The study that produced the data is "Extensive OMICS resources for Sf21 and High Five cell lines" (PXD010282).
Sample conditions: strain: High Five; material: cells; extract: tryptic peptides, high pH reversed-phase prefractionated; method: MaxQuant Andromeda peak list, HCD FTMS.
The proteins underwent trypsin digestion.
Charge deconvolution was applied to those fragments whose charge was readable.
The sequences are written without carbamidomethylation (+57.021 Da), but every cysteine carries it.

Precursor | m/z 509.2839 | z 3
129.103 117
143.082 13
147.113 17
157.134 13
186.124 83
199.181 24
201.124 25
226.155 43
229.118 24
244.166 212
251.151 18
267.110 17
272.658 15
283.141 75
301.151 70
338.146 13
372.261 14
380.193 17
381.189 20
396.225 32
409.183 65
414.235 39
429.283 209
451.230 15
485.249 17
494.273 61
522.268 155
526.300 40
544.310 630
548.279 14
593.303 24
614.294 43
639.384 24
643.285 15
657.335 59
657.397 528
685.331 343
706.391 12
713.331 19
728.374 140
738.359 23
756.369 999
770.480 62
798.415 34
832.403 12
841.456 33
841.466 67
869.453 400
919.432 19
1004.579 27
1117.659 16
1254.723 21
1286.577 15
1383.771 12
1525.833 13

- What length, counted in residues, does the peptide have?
  14 residues.

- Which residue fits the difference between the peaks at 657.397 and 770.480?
  The spacing comes out at 113.083. That corresponds to leucine or isoleucine (L/I), residue mass 113.084.

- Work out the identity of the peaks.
  - y1, 147.113
- y2, 244.166
- y3, 372.261
- y4, 429.283
- y5, 544.310
- y5(2+), 272.658
- y6, 657.397
- y7, 770.480
- y9, 1004.579
- y10, 1117.659
- y11, 1254.723
- y12, 1383.771
- b2, 143.082
- b4, 409.183
- b5, 522.268
- b6, 685.331
- b7, 756.369
- b8, 869.453
- y1-18, 129.103
- y2-18, 226.155
- y5-18, 526.300
- y6-18, 639.384
- b7-18, 738.359
- a4, 381.189
- a5, 494.273
- a6, 657.335
- a7, 728.374
- a8, 841.456
- precursor, 1525.833
- int. GK, 186.124
- int. ID-28, 201.124
- int. ID, 229.118
- int. HL, 251.151
- int. EH, 267.110
- int. DGK, 301.151
- int. AEH, 338.146
- int. EHL, 380.193
- int. IDGK, 414.235
- int. AEHL, 451.230
- int. HLYA, 485.249

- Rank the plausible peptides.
  AAEHLYAIIDGKPK
Probability: 0.99

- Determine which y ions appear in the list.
  y1, y2, y3, y4, y5, y6, y7, y9, y10, y11 and y12.

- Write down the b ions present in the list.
  b2, b4, b5, b6, b7 and b8.